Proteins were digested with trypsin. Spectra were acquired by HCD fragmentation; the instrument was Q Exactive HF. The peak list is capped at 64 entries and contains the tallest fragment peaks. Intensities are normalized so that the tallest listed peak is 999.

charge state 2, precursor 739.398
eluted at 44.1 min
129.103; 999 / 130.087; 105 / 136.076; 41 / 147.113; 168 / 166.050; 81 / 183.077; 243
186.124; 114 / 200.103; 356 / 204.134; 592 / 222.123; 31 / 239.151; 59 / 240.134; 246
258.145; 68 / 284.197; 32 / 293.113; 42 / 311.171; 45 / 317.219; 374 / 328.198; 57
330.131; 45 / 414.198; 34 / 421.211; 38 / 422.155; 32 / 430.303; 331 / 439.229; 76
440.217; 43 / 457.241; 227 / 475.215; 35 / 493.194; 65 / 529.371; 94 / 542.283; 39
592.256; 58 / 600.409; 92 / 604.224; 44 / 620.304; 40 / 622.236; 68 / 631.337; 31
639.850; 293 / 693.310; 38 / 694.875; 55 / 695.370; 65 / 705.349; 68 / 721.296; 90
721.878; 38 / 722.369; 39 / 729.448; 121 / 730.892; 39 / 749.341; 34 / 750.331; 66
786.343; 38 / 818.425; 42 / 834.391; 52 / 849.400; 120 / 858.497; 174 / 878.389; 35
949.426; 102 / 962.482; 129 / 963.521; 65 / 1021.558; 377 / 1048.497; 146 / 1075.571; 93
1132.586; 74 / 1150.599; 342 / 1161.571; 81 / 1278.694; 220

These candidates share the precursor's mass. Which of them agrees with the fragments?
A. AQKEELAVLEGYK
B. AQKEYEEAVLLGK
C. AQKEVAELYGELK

AQKEYEEAVLLGK, labeled B. b and y ions that find a matching peak: 8 for A, 22 for B and 8 for C.

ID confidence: 99%
Assignments: 129.103 -> y1-H2O | 130.087 -> y1-NH3 | 136.076 -> immonium Y | 147.113 -> y1 | 183.077 -> b2-NH3 | 186.124 -> y2-H2O | 200.103 -> b2 | 204.134 -> y2 | 240.134 -> int(KE-H2O) | 258.145 -> int(KE) | 284.197 -> int(AVL) | 293.113 -> int(EY) | 311.171 -> b3-NH3 | 317.219 -> y3 | 328.198 -> b3 | 330.131 -> int(EEA) | 421.211 -> int(KEY) | 422.155 -> int(EYE) | 430.303 -> y4 | 439.229 -> b4-H2O | 440.217 -> b4-NH3 | 457.241 -> b4 | 475.215 -> b8++ | 493.194 -> int(YEEA) | 529.371 -> y5 | 600.409 -> y6 | 620.304 -> b5 | 631.337 -> y11-NH3++ | 639.850 -> y11++ | 694.875 -> y12-H2O++ | 695.370 -> y12-NH3++ | 729.448 -> y7 | 730.892 -> prec-NH3++ | 749.341 -> b6 | 858.497 -> y8 | 878.389 -> b7 | 949.426 -> b8 | 1021.558 -> y9 | 1048.497 -> b9 | 1132.586 -> y10-H2O | 1150.599 -> y10 | 1161.571 -> b10 | 1278.694 -> y11